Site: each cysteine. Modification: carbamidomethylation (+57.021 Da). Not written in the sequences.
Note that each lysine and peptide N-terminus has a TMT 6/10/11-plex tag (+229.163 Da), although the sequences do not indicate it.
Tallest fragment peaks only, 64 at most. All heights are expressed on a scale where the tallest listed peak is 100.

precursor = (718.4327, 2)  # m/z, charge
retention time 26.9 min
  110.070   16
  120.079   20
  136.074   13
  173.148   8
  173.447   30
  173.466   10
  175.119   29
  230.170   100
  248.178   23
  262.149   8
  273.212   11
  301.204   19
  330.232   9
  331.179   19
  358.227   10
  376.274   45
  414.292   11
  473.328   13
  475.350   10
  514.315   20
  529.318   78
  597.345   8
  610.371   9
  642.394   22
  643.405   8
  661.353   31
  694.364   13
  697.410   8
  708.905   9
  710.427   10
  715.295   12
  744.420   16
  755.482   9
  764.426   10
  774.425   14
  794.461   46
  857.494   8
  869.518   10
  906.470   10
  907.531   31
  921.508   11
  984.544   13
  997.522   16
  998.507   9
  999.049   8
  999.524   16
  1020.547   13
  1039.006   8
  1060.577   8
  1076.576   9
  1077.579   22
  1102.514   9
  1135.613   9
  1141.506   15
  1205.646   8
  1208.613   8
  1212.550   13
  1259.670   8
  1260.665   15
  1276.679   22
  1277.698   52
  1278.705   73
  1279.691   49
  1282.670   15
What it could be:
1. ALDLPSYAK, 99%
Molecular formula: C61[13C]8H112N12[15N]2O18
Calculated monoisotopic mass: 1434.8488 Da
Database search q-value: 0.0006
Order taken from the database: Y7-A8
Explained peaks: cleaved tag (230.170); b3 (529.318); y5 (794.461); y1 (376.274); y6 (907.531); b4 (642.394); b1 (301.204); imm Y (136.074); b2 (414.292); a1 (273.212); y3 (610.371); b8 (1060.577); y4 (697.410)

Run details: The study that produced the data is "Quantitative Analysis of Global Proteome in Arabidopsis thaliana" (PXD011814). The sample is from Arabidopsis thaliana. Proteolysis: trypsin. The instrument in this experiment was Q Exactive; ions were fragmented by HCD.